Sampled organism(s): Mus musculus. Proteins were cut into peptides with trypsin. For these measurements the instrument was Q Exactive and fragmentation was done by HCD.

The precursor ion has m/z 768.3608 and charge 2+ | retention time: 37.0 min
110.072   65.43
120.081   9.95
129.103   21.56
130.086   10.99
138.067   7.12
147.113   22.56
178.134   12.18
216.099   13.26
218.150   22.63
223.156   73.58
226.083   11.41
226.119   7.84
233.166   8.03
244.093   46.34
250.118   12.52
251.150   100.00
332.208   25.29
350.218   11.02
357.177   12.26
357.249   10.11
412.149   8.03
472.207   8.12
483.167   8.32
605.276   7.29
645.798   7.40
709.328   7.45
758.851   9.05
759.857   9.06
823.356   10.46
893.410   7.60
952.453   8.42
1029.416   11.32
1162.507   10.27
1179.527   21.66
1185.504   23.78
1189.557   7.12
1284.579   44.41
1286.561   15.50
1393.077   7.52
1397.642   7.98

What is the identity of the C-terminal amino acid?
That is lysine (K).

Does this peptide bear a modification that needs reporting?
Yes, it bears carbamidomethylation on C12.

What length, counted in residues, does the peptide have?
Residues: 13.

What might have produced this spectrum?
NEIDLQNTATEC[Carbamidomethyl]K 99%

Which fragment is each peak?
mz,ion
147.113,y_1
709.328,y_6
823.356,y_7
1179.527,y_10
244.093,b_2
357.177,b_3
472.207,b_4
129.103,y_1-H2O
130.086,y_1-NH3
1162.507,y_10-NH3
226.083,b_2-H2O
216.099,a_2
Likely interfering peptide: HLVGVC[Carbamidomethyl]YTEEEAK/2 at m/z 767.87, with y_2 218.150, b_2 251.150, b_3 350.218, y_5 605.276, y_8 1029.416, y_11 1284.579